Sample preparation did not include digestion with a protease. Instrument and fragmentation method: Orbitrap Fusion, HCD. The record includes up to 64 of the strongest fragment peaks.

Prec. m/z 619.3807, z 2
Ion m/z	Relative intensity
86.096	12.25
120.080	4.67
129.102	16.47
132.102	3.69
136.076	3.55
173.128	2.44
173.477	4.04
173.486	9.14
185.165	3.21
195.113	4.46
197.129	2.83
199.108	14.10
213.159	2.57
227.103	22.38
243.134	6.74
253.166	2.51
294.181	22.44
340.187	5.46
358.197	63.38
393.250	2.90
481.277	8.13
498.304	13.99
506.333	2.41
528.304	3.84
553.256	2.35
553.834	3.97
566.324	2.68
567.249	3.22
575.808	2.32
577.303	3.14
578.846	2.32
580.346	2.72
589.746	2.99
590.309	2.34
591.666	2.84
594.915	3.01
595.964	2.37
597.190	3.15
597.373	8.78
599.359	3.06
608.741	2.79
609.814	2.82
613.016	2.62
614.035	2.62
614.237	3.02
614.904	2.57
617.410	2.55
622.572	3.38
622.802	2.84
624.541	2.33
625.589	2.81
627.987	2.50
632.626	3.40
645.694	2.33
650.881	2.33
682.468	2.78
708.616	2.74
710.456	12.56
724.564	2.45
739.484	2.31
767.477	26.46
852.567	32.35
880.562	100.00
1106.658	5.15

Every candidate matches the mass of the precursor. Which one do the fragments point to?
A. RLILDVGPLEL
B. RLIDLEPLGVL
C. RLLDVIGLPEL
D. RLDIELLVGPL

Choice C, RLLDVIGLPEL.

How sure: firm
Matched peaks: 880.562 b8; 358.197 y3; 852.567 a8; 767.477 b7; 227.103 int(PE); 199.108 int(PE-28); 498.304 b4; 710.456 b6; 86.096 imm(L/I); 597.373 b5; 481.277 b4-17; 243.134 y2-18; 340.187 y3-18; 1106.658 b10; 553.834 b10(2+); 528.304 y5; 132.102 y1; 185.165 int(VI-28); 580.346 b5-17; 213.159 int(VI); 253.166 b2-17; 739.484 a7